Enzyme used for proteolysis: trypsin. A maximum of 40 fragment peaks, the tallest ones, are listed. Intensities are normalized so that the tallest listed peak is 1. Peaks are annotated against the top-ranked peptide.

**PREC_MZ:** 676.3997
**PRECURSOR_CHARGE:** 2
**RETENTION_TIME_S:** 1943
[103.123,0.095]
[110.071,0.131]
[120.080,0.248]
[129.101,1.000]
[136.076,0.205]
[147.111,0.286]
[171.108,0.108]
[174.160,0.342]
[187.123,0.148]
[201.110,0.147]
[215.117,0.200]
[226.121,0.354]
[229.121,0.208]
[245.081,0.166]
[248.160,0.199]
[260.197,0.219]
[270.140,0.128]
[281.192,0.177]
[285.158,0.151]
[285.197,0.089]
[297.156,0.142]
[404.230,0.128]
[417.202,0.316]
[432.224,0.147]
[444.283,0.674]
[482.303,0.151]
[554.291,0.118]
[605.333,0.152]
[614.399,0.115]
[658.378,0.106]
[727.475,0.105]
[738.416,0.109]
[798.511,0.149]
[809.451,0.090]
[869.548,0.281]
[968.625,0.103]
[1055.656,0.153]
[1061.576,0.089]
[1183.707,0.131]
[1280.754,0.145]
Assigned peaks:
| m/z | ion |
|---|---|
| 147.111 | y(1) |
| 226.121 | b(3) |
| 248.160 | y(2) |
| 297.156 | b(4) |
| 444.283 | y(4) |
| 554.291 | b(7) |
| 614.399 | y(6) |
| 727.475 | y(7) |
| 738.416 | b(9) |
| 798.511 | y(8) |
| 809.451 | b(10) |
| 869.548 | y(9) |
| 968.625 | y(10) |
| 1055.656 | y(11) |
| 1183.707 | y(13) |
| 1280.754 | y(14) |
Top candidate: APGASVAAIAVPVTK (99%)
Error: -1.7 ppm; Matched intensity: 39%; Bond coverage: 13 of 14; Stretches of unproven order: P12-V13